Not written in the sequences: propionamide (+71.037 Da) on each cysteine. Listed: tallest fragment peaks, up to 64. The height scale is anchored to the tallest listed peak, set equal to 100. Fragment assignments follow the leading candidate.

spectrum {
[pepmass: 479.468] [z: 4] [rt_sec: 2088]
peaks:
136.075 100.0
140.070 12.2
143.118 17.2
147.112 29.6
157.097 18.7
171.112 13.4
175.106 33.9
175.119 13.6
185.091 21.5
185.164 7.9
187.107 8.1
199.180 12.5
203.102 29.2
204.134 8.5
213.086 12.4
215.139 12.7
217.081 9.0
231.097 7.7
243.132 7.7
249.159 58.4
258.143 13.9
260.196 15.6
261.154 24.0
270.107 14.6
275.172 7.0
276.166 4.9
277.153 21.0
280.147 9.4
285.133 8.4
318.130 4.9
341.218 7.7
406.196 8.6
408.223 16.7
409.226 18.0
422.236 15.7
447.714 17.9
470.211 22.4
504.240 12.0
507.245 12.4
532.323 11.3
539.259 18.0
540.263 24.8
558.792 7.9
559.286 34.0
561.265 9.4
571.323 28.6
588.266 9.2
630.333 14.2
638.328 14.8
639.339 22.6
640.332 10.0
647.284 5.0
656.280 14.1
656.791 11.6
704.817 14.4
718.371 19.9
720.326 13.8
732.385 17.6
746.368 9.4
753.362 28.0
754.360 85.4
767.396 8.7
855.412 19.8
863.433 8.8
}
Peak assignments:
ion	m/z
y1 +K	147.112
y2 +Q	275.172
y3 +F	422.236
y4(3+) +H	187.107
y5 +A	630.333
y6 +H	767.396
y11(2+)	656.280
y12(2+) +P	704.817
y12(3+)	470.211
b2 +YL	277.153
b3 +E	406.196
b4 +T	507.245
y2-17	258.143
y9-18(2+)	561.265
y11-18(2+)	647.284
a2	249.159
PGD internal	270.107
immonium Y	136.075
Plausible peptides:
1. YLETPGDENEHAHFQK: 99%
PTMs: none
Molecular formula: C84H119N23O29
Theoretical neutral mass: 1913.8544 Da
Matched intensity: 33%
Bond coverage: 10 of 15
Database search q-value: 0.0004
Source protein: Amyloid-beta precursor protein (APP, P05067)
Neutral mass: 1913.843 Da
Order taken from the database: Y1-L2, G6-E10

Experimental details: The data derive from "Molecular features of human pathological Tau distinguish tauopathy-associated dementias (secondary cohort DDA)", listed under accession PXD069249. The biological material was derived from Homo sapiens. Digestion enzyme: trypsin. Instrument and fragmentation method: Q Exactive HF, HCD.